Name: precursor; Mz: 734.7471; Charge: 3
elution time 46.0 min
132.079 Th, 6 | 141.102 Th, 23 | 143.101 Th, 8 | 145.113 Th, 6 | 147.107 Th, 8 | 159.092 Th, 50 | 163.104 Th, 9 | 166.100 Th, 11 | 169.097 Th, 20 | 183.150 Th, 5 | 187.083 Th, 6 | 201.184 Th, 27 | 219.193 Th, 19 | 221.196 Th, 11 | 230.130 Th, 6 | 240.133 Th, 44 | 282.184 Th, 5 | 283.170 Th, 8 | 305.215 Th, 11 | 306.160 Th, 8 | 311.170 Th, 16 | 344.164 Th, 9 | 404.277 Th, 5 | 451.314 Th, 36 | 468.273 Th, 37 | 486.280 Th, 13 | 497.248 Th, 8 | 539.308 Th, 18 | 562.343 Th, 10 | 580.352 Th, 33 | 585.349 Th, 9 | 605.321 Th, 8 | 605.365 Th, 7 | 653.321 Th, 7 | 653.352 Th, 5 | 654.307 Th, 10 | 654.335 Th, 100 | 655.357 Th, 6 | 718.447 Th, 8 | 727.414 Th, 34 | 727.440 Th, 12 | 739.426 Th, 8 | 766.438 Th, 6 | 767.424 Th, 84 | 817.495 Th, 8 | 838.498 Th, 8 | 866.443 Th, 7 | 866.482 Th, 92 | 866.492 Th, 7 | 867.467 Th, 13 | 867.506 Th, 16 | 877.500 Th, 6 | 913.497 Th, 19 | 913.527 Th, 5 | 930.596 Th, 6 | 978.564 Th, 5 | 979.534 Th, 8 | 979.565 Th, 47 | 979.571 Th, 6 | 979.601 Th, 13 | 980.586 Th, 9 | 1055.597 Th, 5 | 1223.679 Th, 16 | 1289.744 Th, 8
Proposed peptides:
#1 [iTRAQ8plex]-YADIVLPAAAWFEK[iTRAQ8plex] [0.99]
Intensity explained: 53% | Bonds covered: 11 of 13 | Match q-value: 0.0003 | Protein: Formate dehydrogenase (TEU_06125, A0A097QTX9) | Residues: 437-450 | Protein's organism: Thermococcus eurythermalis | Order not fixed by the main ion series: P7-A8
Assignments: b(3) = 654.335 | b(4) = 767.424 | imm W = 159.092 | PAA internal = 240.133 | b(1) = 468.273 | y(1) = 451.314 | y(2) = 580.352 | PA-CO internal = 141.102 | PA internal = 169.097 | y(4) = 913.497 | b(2) = 539.308 | PAAA internal = 311.170 | y(8) = 1223.679 | y(3) = 727.440 | y(2)-H2O = 562.343 | a(5) = 838.498 | PAAAW internal = 497.248 | a(4) = 739.426 | b(10) = 1289.744 | b(5) = 866.492 | y(11)-NH3²⁺ = 766.438 | b(6) = 979.571 | y(6) = 1055.597

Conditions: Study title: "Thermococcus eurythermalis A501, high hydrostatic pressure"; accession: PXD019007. This one is from Thermococcus eurythermalis. Quantitative proteomics of the hyperthermophilic, piezophilic archaeon Thermococcus eurythermalis A501 under extreme stresses, here high hydrostatic pressure. Cells grown at 40 MPa (at 85°C and 95°C) were compared with the optimal condition (85°C, pH 7, 2.3% NaCl, 10 MPa), using quadruplicate cultures and 8-plex iTRAQ labelling. Conditions of this sample: strain: A501; material: cells; medium: Thermococcales rich medium; genome: CP008887-CP008888. The peptides come from proteins digested with trypsin. The measurements were made on TripleTOF 5600.